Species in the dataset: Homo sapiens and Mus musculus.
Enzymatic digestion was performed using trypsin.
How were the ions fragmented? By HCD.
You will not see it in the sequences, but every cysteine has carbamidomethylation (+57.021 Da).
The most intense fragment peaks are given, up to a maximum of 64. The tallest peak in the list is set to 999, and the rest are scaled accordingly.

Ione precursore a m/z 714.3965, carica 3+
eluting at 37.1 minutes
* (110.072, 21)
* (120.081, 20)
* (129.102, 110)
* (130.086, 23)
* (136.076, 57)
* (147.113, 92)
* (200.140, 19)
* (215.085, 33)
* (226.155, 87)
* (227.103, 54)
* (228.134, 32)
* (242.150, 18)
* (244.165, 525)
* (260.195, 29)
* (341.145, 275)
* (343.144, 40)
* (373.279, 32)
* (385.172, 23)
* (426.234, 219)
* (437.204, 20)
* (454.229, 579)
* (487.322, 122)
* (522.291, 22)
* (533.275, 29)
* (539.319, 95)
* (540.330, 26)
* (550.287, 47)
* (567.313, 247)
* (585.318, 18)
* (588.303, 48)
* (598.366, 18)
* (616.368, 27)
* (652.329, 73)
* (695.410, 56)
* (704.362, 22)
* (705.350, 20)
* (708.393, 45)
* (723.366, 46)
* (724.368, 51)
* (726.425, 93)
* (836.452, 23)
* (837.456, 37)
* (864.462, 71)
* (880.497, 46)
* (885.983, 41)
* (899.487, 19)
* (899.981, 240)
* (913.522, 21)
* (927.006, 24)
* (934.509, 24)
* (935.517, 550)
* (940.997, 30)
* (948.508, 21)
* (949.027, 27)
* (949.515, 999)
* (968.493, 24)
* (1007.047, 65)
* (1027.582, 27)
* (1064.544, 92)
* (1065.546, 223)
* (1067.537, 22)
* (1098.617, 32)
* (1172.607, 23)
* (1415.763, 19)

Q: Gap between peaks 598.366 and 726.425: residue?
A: Observed difference: 128.059. Matching residue: glutamine (Q). Residue mass: 128.059.

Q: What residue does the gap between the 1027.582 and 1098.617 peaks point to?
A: gap=71.035; residue=alanine (A); residue mass=71.037

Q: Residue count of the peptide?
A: Residue count: 19.

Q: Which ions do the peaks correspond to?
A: 120.081 -> b2-NH3^2 | 129.102 -> y1-H2O | 130.086 -> y1-NH3 | 136.076 -> imm(Y) | 147.113 -> y1 | 226.155 -> y2-H2O | 244.165 -> y2 | 598.366 -> b5 | 726.425 -> b6 | 864.462 -> b15^2 | 880.497 -> b8 | 899.981 -> b16^2 | 934.509 -> y17-H2O^2 | 940.997 -> b17-NH3^2 | 949.515 -> b17^2 | 1027.582 -> y9 | 1098.617 -> y10 | 1415.763 -> y13

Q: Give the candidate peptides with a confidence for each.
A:
1) VRIQTQPGYANTLREAVPK (99%)
Probably mixed in: MTQPMIAPYSASK, 2+, precursor 712.85. Ions: 652.329 -> y6 | 723.366 -> y7 | 836.452 -> y8 | 1064.544 -> y10